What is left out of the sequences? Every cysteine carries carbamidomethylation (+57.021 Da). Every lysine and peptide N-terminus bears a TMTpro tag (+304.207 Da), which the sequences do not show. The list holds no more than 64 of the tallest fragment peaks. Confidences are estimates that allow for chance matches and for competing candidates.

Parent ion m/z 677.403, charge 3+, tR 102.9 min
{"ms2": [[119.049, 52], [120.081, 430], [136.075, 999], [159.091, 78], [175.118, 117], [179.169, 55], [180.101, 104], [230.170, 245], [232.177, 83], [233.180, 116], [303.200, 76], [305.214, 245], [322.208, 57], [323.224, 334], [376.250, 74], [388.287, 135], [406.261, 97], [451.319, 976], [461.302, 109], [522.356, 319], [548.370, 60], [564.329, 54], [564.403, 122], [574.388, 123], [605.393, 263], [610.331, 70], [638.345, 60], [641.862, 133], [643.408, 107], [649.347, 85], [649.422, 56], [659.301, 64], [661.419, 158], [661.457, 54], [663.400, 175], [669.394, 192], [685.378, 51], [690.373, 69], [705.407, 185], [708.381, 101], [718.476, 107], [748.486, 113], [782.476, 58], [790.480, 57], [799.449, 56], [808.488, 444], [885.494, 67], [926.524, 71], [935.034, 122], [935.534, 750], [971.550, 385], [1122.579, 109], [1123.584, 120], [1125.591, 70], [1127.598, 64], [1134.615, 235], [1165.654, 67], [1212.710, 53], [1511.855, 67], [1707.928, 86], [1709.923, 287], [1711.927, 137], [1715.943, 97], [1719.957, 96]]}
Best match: TLADLTLLDSPIK with a sodium ion in place of a proton (+21.982 Da) (unlocalised)
Estimated probability: 0.90
Protein match: Apolipoprotein B-100 (APOB, P04114)
Position in protein: 2013-2025
Protein's organism: Homo sapiens
Labelled peaks: {"whole tag": 305.214, "b1": 406.261, "y1": 451.319, "y2": 564.403, "y3": 661.457, "y9(2+)": 663.400, "b4": 705.407, "y4": 748.486, "y5": 885.494, "y8": 1212.710, "y11": 1511.855}

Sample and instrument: The sample derives from Homo sapiens. Proteolysis: trypsin. Peptides were fragmented with HCD and the spectra were recorded on Orbitrap Exploris 480.